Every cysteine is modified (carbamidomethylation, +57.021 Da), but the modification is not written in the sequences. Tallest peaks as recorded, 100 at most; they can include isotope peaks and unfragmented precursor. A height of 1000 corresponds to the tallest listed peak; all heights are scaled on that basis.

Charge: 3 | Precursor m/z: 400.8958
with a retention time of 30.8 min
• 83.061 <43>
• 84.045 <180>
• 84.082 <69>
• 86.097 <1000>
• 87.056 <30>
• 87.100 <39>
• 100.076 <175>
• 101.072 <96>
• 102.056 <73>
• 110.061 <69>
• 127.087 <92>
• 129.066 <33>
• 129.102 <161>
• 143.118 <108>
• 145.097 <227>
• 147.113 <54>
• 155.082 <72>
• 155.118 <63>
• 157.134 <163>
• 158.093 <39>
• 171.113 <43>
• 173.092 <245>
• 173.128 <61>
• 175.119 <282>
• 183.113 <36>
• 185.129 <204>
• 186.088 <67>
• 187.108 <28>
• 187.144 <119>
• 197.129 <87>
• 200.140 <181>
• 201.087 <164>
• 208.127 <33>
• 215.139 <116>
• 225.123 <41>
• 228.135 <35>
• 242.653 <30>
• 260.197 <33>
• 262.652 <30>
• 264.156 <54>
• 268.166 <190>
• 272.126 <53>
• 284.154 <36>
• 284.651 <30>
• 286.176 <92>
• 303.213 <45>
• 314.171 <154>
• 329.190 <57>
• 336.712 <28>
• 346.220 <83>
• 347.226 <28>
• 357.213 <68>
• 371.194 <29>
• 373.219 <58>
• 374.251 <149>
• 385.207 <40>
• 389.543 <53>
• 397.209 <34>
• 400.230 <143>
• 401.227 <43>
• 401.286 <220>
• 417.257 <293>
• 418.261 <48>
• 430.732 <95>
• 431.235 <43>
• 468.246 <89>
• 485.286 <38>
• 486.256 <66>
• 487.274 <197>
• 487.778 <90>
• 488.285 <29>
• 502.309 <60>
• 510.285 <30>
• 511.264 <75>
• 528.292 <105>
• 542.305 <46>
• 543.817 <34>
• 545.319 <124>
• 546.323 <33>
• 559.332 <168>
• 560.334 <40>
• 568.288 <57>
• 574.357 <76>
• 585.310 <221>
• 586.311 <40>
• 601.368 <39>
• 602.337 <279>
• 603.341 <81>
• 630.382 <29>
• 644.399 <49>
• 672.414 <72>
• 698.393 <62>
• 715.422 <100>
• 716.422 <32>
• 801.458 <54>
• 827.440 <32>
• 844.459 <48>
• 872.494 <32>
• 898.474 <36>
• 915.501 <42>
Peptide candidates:
1. NLLDRETALR (99%)
Molecular formula: C50H89N17O17; Theoretical neutral mass: 1199.6622 Da; Precursor mass error: +2.8 ppm; Matched intensity: 29%; Backbone bonds with an ion: 6 of 9; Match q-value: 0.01
Peak identities: 84.045 = E-H2O immonium | 86.097 = L/I immonium | 87.056 = a_1 | 87.100 = L/I immonium isotope | 102.056 = E immonium | 158.093 = y_1-NH3 | 175.119 = y_1 | 200.140 = a_2 | 228.135 = b_2 | 268.166 = internal TAL-H2O | 286.176 = internal TAL | 371.194 = b_6^2+ | 373.219 = y_6^2+ | 430.732 = y_7^2+ | 431.235 = y_7^2+ isotope | 487.274 = y_8^2+ | 487.778 = y_8^2+ isotope | 543.817 = y_9^2+

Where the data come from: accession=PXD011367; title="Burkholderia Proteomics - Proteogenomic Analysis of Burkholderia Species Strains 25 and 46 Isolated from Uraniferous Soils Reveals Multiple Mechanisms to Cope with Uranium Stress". Material from Burkholderia sp. H5.7(2011) was analysed. Sample conditions: strain: SRS-46; genome: SAMN08567954; material: cells; treatment: untreated (no uranium); dose: 0 µM uranium; time: 1 day; medium: 4 M medium with 0.04% yeast extract. The peptides result from digestion with trypsin. Spectra were acquired on Q Exactive.